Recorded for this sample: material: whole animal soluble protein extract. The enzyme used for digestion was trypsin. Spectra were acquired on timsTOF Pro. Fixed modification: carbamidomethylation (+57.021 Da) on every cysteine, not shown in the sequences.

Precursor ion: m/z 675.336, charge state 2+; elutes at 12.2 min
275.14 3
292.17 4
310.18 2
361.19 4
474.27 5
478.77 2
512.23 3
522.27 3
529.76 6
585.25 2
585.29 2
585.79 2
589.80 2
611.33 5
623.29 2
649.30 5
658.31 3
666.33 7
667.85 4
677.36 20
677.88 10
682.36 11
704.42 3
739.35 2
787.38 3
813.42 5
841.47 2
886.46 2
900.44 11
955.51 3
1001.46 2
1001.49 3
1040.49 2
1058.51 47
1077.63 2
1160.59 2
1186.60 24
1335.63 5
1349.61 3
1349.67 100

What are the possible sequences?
{"YKGTSMAHLADR": "99%"}

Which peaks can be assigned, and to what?
| m/z | ion |
|---|---|
| 1349.67 | precursor |
| 1058.51 | y(10) |
| 1186.60 | y(11) |
| 682.36 | y(6) |
| 900.44 | y(8) |
| 666.33 | precursor-18(2+) |
| 529.76 | y(10)(2+) |
| 474.27 | y(4) |
| 611.33 | y(5) |
| 813.42 | y(7) |
| 292.17 | b(2) |
| 361.19 | y(3) |
| 1001.49 | y(9) |
| 275.14 | b(2)-17 |
| 739.35 | b(7) |
| 1040.49 | y(10)-18 |
| 585.79 | y(11)-17(2+)+i |
| 585.29 | y(11)-17(2+) |

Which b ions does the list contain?
b2 and b7.